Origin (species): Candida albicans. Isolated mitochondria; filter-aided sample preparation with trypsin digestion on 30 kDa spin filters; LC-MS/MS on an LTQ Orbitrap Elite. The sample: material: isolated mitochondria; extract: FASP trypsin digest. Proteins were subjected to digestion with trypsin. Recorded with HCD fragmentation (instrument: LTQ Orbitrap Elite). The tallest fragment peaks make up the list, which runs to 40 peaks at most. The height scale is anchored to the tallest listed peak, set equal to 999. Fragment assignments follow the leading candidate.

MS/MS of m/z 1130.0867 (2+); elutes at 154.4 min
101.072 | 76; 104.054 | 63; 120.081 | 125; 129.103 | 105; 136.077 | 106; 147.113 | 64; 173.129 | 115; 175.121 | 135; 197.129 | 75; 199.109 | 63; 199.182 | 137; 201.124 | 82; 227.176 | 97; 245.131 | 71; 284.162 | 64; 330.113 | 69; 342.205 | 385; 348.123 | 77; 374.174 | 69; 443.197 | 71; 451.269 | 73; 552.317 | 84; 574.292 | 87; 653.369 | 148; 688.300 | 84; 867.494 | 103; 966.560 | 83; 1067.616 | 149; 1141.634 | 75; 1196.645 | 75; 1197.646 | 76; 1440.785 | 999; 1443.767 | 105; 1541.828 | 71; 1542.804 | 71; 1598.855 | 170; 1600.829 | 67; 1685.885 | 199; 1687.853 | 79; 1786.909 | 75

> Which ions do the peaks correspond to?
175.12 [y1 +R] | 451.27 [y3 +LY] | 552.32 [y4 +T] | 653.37 [y5 +T] | 867.49 [y7 +TL] | 966.56 [y8 +V] | 1067.62 [y9 +T] | 1196.65 [y10 +E] | 1440.79 [y12 +PF] | 1541.83 [y13 +T] | 1598.86 [y14 +G] | 1685.89 [y15 +S] | 1786.91 [y16 +T] | 227.18 [b2 +LL] | 342.21 [b3 +D] | 574.29 [b5 +MT] | 199.18 [a2] | 173.13 [int. TV-CO] | 199.11 [int. TP] | 201.12 [int. TV] | 245.13 [int. PF] | 330.11 [int. DMT-H2O] | 348.12 [int. DMT] | 374.17 [int. PFE] | 104.05 [M immonium] | 120.08 [F immonium] | 136.08 [Y immonium] | 1197.65 [y10+i]

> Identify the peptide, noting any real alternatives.
LLDMTSGTPFETVTLTTLYR
Match confidence: almost certain

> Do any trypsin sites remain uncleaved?
Zero.